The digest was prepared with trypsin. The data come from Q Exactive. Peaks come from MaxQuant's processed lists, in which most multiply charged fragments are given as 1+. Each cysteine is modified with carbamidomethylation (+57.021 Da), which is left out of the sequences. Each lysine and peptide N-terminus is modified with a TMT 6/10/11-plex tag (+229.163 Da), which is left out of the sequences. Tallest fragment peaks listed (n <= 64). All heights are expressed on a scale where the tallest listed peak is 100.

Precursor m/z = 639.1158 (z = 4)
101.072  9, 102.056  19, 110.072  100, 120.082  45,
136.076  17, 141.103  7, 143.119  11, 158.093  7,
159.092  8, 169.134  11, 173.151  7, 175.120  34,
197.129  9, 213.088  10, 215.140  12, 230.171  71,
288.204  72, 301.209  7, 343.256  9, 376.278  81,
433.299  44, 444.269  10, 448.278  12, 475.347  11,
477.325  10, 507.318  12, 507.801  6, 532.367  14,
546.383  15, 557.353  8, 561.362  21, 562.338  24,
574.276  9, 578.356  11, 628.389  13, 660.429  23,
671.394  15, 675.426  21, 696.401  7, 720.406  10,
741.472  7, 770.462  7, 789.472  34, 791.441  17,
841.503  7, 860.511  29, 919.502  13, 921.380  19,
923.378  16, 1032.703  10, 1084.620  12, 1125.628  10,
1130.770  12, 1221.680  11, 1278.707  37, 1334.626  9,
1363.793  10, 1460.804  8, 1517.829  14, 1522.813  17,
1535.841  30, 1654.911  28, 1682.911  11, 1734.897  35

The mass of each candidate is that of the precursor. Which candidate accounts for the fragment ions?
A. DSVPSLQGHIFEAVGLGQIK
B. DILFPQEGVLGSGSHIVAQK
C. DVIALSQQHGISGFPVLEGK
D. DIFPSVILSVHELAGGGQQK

Result: C, DVIALSQQHGISGFPVLEGK. b and y ions matched in the spectrum: 1 for A, 1 for B, 14 for C and 2 for D.

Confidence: 0.99
Annotated peaks: {"imm(Q)": 101.072, "imm(E)": 102.056, "imm(H)": 110.072, "imm(F)": 120.082, "intact tag": 230.171, "y1": 376.278, "y2": 433.299, "b2": 444.269, "b3": 557.353, "y3": 562.338, "b4": 628.389, "y4": 675.426, "b11^2": 696.401, "b5": 741.472, "b8": 1084.620, "b9": 1221.680, "b10": 1278.707, "b12-18": 1460.804, "b13-18": 1517.829, "b13": 1535.841, "a14": 1654.911, "b14": 1682.911}